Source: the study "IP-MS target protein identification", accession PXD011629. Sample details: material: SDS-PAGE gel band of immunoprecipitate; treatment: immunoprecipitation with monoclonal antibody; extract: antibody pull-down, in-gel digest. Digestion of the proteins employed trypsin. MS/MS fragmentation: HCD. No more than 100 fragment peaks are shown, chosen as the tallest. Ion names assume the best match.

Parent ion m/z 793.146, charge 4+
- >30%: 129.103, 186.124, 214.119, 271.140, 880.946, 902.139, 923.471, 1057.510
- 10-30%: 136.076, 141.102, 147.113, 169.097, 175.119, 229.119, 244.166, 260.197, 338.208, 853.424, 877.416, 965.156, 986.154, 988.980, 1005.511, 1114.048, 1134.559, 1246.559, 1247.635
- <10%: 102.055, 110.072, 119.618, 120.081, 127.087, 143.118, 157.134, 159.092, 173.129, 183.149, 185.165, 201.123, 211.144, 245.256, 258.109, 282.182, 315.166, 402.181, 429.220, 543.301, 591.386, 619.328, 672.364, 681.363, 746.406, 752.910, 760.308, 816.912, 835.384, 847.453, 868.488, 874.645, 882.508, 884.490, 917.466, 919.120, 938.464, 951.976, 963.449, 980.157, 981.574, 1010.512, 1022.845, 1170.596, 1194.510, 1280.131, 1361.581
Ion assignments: 175.119 [y1 +R]; 884.490 [y8]; 816.912 [y15++]; 880.946 [y17++ +GA]; 938.464 [y18++ +D]; 988.980 [y19++ +T]; 1114.048 [y21++ +LH]; 1170.596 [y22++ +L]; 853.424 [y24+++ +AM(ox)]; 923.471 [y26+++ +PI]; 986.154 [y28+++ +GM]; 214.119 [b2 +NV]; 271.140 [b3 +G]; 402.181 [b4 +M]; 1057.510 [b20++]; 186.124 [a2]; 173.129 [int TV-CO]; 183.149 [int PI-CO]; 201.123 [int TV]; 211.144 [int PI]; 282.182 [int PIA]; 429.220 [int PIAM(ox)]; 102.055 [imm(E)]; 110.072 [imm(H)]
Top hit: NVGMPIAM(ox)LLHTDGAHERPGGDATVTISHR (85%)
Chemical formula: C133H217N43O43S2
Intensity explained: 51%
Bonds covered: 13 of 29
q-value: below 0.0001
Protein: Bifunctional methylenetetrahydrofolate dehydrogenase/cyclohydrolase, mitochondrial (MTHFD2, P13995)
Residues: 204-233
Observed mass: 3168.555 Da